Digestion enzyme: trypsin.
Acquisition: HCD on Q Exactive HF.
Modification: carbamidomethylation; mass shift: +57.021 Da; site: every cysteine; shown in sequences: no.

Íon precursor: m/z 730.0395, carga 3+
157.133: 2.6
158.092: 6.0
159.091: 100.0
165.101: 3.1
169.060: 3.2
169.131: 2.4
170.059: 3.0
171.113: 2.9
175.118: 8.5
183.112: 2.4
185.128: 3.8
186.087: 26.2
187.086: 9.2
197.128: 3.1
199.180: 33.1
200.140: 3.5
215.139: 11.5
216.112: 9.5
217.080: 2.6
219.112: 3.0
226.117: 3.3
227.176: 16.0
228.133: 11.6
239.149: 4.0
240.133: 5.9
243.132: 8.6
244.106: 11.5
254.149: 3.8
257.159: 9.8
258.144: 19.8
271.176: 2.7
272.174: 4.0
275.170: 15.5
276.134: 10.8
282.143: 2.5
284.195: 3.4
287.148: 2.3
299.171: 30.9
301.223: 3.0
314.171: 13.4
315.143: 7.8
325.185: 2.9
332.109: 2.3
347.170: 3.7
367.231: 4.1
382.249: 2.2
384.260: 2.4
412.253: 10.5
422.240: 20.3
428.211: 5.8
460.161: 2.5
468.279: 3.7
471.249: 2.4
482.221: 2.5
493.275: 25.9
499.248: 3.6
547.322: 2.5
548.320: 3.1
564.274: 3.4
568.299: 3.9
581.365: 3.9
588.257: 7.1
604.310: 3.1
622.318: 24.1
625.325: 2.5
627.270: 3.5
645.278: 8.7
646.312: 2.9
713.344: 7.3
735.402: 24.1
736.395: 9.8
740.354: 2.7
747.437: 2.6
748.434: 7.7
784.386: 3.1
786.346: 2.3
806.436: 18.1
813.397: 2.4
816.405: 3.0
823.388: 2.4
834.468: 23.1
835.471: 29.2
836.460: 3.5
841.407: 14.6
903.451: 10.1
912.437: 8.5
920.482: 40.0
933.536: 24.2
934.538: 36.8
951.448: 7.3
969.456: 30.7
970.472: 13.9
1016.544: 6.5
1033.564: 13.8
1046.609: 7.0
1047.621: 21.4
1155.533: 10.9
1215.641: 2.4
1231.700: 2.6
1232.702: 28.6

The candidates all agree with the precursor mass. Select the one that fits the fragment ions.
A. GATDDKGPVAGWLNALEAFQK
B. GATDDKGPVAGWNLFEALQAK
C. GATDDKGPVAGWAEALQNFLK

Answer: A
b and y ions that find a matching peak: 15 for A, 9 for B and 9 for C.

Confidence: 99%
Interpreted peaks: y2+ (275.170) | y3+ (422.240) | y4+ (493.275) | y5+ (622.318) | y6+ (735.402) | y7+ (806.436) | y8+ (920.482) | y9+ (1033.564) | b5+ (460.161) | b6+ (588.257) | b7+ (645.278) | b9+ (841.407) | b10+ (912.437) | b11+ (969.456) | b12+ (1155.533) | y2-H2O+ (257.159) | y2-NH3+ (258.144) | y5-H2O+ (604.310) | y8-NH3+ (903.451) | y9-NH3+ (1016.544) | b7-H2O+ (627.270) | b9-H2O+ (823.388) | b11-H2O+ (951.448) | internal AL-CO (157.133) | internal NA-CO (158.092) | internal PV-CO (169.131) | internal VA (171.113) | internal AL (185.128) | internal NA (186.087) | internal PV (197.128) | internal LN-CO (200.140) | internal LE-CO (215.139) | internal GW-CO (216.112) | internal TD (217.080) | internal AF (219.112) | internal LN (228.133) | internal LE (243.132) | internal GW (244.106) | internal GPV (254.149) | internal FQ (276.134) | internal LNA (299.171) | internal ALE (314.171) | internal AGW (315.143) | internal GPVA (325.185) | internal TDD (332.109) | internal AFQ (347.170) | internal NALE (428.211) | immonium W (159.091)
Probably co-isolated: LIGQIVSSITASLR (2+, m/z 729.44): y1+ (175.118) | b2+ (227.176) | b3+ (284.195) | b4+ (412.253) | y7+ (747.437) | y8+ (834.468) | y9+ (933.536) | y10+ (1046.609) | y12+ (1231.700)